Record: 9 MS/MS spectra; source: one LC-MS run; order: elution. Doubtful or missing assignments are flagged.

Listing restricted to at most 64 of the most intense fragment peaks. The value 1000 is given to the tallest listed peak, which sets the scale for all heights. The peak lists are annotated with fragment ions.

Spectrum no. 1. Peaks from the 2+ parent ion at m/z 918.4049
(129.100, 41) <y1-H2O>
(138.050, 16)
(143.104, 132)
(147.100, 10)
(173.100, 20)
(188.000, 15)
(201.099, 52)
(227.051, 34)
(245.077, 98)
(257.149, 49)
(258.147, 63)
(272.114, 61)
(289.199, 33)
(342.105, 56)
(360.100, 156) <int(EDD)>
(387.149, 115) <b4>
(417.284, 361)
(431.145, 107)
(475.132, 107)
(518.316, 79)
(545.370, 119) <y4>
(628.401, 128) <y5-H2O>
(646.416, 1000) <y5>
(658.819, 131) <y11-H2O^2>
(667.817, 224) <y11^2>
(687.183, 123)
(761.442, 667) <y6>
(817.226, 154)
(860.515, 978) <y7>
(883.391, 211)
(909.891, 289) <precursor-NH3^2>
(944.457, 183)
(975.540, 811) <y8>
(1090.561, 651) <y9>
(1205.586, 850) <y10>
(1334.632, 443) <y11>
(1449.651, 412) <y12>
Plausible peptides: {"AAEDDEDDDVDTKK(+14.02)QK": 0.55, "AAEDDEDDDVDTK(+14.02)KQK": 0.30}
Measured neutral mass: 1834.795 Da

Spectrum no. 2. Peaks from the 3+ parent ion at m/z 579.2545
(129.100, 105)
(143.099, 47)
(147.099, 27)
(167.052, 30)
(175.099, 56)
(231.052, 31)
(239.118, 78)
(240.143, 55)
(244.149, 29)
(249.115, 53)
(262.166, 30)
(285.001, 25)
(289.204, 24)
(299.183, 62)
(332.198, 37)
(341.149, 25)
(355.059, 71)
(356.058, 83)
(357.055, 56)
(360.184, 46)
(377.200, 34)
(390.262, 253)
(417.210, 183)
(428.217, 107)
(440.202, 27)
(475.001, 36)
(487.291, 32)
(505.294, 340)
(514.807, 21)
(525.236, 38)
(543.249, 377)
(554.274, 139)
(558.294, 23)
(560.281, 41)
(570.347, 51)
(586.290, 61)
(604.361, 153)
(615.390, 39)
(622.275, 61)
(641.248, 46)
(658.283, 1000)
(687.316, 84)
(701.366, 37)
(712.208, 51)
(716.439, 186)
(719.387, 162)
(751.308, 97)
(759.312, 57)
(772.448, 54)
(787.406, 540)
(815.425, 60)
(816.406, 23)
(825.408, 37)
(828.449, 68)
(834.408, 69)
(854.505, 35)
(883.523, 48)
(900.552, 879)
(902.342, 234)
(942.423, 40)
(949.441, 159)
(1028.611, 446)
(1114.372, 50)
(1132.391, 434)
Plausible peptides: unidentified
Measured neutral mass: 1734.742 Da

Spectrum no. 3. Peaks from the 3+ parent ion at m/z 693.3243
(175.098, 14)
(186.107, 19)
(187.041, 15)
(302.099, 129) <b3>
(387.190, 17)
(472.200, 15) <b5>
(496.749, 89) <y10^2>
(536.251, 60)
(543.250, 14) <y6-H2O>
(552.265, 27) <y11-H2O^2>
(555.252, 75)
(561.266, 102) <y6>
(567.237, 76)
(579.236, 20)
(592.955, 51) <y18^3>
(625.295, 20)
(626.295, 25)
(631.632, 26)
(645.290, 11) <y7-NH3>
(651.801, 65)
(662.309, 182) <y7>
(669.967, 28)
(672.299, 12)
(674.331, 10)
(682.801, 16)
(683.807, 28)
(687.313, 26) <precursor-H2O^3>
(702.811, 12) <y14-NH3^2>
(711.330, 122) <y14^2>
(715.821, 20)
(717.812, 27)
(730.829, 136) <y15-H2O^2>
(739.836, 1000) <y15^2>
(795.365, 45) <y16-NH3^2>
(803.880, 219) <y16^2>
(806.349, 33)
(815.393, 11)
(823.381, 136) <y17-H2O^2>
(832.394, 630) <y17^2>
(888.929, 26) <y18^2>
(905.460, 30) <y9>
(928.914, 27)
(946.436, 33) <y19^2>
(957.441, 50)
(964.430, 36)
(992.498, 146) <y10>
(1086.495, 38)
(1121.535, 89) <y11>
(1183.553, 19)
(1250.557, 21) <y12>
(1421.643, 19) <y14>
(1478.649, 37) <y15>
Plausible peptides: {"ADDLGKGGNEESTK(+14.02)TGNAGSR": 0.40}
Measured neutral mass: 2076.951 Da

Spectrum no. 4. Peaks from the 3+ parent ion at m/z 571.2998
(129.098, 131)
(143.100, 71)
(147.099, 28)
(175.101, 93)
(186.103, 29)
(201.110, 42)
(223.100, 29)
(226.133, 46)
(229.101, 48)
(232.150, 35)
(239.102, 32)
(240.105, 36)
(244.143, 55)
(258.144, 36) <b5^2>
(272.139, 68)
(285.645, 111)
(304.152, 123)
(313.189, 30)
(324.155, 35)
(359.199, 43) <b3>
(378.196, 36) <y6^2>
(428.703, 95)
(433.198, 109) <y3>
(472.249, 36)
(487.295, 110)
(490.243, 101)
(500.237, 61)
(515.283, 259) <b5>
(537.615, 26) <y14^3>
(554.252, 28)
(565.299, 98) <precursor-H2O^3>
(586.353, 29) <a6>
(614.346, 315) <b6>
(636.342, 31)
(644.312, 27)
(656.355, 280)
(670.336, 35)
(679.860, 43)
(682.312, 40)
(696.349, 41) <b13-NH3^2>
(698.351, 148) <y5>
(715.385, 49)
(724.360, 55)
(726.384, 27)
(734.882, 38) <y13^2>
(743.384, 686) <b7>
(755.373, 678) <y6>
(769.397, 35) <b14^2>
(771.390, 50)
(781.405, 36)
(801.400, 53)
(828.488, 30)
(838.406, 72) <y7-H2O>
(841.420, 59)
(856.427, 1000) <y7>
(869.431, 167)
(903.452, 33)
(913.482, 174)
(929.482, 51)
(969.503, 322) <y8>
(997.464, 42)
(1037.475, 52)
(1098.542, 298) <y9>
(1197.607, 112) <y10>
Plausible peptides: {"TK(+14.02)DGVVEITGKHEER": 0.75, "TKD(+14.02)GVVEITGKHEER": 0.10}
Measured neutral mass: 1710.878 Da

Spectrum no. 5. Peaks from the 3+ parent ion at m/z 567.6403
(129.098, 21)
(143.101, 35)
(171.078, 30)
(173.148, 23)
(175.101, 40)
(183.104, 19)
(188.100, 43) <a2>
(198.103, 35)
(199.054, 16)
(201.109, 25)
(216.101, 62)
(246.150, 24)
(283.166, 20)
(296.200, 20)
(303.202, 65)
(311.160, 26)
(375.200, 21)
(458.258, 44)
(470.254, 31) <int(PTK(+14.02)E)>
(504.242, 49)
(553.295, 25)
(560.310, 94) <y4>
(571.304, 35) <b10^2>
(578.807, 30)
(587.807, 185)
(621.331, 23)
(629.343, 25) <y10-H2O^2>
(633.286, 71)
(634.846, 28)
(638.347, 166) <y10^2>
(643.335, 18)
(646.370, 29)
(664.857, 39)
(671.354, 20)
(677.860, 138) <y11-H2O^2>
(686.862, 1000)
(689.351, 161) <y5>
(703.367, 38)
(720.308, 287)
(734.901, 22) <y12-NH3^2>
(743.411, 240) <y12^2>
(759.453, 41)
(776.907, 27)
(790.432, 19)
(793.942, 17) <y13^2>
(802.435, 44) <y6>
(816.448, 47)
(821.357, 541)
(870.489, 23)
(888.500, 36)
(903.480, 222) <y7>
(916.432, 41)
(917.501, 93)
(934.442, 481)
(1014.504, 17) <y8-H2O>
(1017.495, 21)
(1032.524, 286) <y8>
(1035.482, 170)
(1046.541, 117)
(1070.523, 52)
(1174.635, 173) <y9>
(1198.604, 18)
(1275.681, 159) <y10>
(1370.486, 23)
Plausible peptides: {"NTLPTK(+14.02)ETIEQEKR": 0.85}
Mods: methylation on K6 | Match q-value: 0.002 | Measured neutral mass: 1699.899 Da

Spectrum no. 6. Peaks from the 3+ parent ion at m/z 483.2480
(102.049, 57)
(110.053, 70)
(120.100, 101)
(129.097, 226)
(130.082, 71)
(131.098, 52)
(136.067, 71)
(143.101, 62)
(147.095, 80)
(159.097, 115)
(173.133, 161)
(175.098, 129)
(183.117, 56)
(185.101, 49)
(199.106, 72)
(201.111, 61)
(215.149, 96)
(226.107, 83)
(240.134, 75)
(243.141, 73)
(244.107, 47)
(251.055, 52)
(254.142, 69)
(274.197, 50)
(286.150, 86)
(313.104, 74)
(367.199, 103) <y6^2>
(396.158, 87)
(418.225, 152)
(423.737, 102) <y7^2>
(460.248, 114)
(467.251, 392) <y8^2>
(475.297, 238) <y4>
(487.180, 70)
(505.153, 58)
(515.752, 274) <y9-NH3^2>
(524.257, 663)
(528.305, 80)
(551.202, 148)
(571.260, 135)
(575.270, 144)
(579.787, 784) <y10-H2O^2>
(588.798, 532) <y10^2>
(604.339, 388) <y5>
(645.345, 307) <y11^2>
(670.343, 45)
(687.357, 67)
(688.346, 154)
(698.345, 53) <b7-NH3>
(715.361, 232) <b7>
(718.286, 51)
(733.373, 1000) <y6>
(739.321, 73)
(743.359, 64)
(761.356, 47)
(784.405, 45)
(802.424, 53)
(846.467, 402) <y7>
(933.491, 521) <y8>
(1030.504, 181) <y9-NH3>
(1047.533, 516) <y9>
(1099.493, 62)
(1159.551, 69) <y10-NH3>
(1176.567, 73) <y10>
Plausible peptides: {"ASLENSLEETK(+14.02)GR": 0.85}
Mods: methylation on K11 | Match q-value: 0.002 | Measured neutral mass: 1446.722 Da

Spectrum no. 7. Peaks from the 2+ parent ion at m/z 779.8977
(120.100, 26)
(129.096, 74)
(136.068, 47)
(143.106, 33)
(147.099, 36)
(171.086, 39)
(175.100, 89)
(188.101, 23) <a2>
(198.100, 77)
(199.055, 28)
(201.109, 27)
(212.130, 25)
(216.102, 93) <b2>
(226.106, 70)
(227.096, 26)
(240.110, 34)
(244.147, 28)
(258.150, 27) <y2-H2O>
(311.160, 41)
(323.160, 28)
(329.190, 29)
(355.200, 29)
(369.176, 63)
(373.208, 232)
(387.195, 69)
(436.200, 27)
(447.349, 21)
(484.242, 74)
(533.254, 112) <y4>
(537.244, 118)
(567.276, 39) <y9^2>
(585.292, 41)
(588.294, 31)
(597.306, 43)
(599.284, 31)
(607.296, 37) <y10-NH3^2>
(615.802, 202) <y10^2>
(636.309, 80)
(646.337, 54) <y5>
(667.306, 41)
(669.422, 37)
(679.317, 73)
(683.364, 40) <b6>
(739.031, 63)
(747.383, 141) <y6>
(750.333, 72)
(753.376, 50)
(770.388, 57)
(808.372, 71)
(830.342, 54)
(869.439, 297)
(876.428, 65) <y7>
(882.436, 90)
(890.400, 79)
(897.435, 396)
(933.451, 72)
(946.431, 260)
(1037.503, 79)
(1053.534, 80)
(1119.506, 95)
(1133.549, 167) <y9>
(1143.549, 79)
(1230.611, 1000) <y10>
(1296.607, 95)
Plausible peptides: {"NTLPTK(+27.99)ETIEQEK": 0.90}
Mods: formylation on K6 | Measured neutral mass: 1557.781 Da

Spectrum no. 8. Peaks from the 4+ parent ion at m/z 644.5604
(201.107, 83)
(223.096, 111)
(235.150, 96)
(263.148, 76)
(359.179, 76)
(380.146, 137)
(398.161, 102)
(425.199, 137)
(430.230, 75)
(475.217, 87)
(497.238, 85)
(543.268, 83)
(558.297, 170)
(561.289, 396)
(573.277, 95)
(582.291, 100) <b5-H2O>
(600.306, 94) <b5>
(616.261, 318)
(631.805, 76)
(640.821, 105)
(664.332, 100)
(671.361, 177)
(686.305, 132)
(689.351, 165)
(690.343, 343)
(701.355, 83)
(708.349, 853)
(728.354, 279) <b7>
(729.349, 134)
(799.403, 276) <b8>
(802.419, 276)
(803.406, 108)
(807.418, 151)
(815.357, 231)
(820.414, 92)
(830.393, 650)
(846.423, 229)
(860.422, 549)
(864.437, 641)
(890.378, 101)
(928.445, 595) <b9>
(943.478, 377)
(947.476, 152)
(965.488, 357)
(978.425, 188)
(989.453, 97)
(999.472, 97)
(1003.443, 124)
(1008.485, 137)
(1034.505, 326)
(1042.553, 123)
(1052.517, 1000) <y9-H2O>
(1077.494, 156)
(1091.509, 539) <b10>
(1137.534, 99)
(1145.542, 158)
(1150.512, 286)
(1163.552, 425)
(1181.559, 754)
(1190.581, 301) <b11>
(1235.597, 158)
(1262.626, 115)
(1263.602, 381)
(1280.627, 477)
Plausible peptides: {"IKWGDAGAEYVVESTGVFTTM(+57.02)EK": 0.15, "IKWGDAGAEYVVE(+57.02)STGVFTTMEK": 0.10, "IKWGDAGAEYVVESTGVFTTME(+57.02)K": 0.10}
Measured neutral mass: 2574.212 Da

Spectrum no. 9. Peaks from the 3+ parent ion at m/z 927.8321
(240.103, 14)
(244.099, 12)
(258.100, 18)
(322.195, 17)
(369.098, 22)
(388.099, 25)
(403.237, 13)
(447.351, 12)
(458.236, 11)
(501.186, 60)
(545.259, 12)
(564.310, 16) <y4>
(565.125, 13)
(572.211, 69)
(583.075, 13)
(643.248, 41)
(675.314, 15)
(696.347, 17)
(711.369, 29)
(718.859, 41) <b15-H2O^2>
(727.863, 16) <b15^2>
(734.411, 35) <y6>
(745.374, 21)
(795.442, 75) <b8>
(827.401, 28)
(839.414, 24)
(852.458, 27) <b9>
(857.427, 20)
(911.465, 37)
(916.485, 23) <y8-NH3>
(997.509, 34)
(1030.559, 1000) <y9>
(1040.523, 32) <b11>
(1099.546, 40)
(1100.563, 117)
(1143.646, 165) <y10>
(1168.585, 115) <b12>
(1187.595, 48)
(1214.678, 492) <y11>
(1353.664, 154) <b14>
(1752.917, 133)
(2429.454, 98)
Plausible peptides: {"TVNRGPGLGSTQGQTIALPAQGLIEFR": 0.90}
Mods: none | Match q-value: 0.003 | Measured neutral mass: 2780.474 Da

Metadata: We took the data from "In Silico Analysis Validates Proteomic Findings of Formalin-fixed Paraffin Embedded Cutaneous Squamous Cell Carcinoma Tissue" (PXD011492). Species: Homo sapiens. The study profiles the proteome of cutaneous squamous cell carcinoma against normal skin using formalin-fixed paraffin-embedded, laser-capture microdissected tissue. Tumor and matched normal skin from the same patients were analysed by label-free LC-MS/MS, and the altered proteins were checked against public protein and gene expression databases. Recorded for this sample: material: skin tissue, formalin-fixed paraffin-embedded, laser-capture microdissected; clinical group: cutaneous squamous cell carcinoma tumor. Protease for the digest: trypsin. The mass spectrometer was LTQ Orbitrap.